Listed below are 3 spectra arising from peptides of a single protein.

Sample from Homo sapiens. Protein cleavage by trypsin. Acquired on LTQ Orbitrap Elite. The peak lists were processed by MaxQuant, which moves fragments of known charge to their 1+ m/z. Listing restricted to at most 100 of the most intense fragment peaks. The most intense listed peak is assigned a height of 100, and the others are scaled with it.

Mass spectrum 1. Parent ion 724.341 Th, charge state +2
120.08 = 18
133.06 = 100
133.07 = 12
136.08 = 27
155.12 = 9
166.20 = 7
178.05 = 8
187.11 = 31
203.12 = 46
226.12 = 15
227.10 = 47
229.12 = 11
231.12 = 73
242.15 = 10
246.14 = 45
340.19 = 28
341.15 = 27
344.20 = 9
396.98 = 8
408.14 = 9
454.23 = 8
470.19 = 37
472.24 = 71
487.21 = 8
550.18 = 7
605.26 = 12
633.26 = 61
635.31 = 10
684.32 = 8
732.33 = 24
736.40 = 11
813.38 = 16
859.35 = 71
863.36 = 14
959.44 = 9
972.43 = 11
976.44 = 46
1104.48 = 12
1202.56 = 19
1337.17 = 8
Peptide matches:
1. VMIPQDEYPEIN (prob. 99%)
Annotation:
y(1) 133.06
immonium Y 136.08
a(2) 203.12
internal PQ 226.12
internal PE 227.10
y(2)-17 229.12
b(2) 231.12
y(2) 246.14
internal PEI 340.19
internal PQD 341.15
b(3) 344.20
internal DEY 408.14
y(4)-18 454.23
y(4) 472.24
internal PQDEY 633.26
y(5) 635.31
b(7) 813.38
b(8) 976.44
y(9) 1104.48

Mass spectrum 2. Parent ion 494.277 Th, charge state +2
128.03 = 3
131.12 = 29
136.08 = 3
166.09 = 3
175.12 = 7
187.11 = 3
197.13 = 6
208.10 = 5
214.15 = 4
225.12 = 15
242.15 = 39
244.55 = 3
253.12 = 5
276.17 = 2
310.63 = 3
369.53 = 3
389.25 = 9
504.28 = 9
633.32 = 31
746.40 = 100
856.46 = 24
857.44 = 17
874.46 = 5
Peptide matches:
1. LQIEDLTR (prob. 99%)
Annotation:
y(1) 175.12
a(2) 214.15
b(2)-17 225.12
b(2) 242.15
y(2) 276.17
y(3) 389.25
y(4) 504.28
y(5) 633.32
y(6) 746.40
y(7)-18 856.46
y(7)-17 857.44
y(7) 874.46

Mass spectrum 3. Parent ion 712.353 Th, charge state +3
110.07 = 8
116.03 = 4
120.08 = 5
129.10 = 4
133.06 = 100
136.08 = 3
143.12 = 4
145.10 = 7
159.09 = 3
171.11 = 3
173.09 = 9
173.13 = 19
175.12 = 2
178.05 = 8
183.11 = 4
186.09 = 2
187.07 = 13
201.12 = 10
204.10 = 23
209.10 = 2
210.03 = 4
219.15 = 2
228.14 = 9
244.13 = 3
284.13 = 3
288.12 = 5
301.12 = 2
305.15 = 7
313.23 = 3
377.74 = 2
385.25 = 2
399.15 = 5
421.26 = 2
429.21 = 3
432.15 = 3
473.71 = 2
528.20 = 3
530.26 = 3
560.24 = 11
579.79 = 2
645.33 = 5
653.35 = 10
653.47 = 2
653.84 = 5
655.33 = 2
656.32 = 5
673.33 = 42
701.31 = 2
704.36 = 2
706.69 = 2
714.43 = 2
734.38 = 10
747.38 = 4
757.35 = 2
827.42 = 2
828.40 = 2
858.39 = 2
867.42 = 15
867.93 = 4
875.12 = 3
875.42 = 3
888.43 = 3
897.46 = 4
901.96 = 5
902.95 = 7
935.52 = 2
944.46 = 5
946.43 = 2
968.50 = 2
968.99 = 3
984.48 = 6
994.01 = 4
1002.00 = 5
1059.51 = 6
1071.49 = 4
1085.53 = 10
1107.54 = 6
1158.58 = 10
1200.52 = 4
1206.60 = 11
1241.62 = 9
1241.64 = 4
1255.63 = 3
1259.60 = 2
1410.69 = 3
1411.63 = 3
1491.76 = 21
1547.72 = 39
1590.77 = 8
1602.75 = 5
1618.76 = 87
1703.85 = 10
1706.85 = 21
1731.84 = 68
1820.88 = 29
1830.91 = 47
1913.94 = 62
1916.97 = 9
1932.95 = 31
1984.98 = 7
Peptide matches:
1. KDGQMLPGEDEPLHALVTAN (prob. 98%)
Annotation:
immonium H 110.07
y(1)-17 116.03
y(1) 133.06
internal TA-28 145.10
internal TA 173.09
internal VT-28 173.13
internal VT-18 183.11
y(2)-18 186.09
y(2)-17 187.07
internal VT 201.12
y(2) 204.10
internal HA 209.10
b(2) 244.13
b(3)-17 284.13
y(3)-17 288.12
internal DGQ 301.12
y(3) 305.15
internal PGED 399.15
internal HALV 421.26
b(4) 429.21
internal DGQM 432.15
internal PGEDE 528.20
b(5) 560.24
b(6)-18 655.33
b(6) 673.33
y(9) 935.52
b(19)^2 1002.00
b(10) 1071.49
b(11) 1200.52
b(14) 1547.72
b(15) 1618.76
a(16) 1703.85
y(16) 1706.85
b(16) 1731.84
b(17) 1830.91
b(18)-18 1913.94
b(19)-18 1984.98

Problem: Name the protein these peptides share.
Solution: Splicing factor 1 (SF1, Q15637).

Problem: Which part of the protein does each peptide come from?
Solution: LQIEDLTR (56-63), VMIPQDEYPEIN (140-151), KDGQMLPGEDEPLHALVTAN (191-210).

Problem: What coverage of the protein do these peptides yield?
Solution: 6%, that is 40 of 639 residues.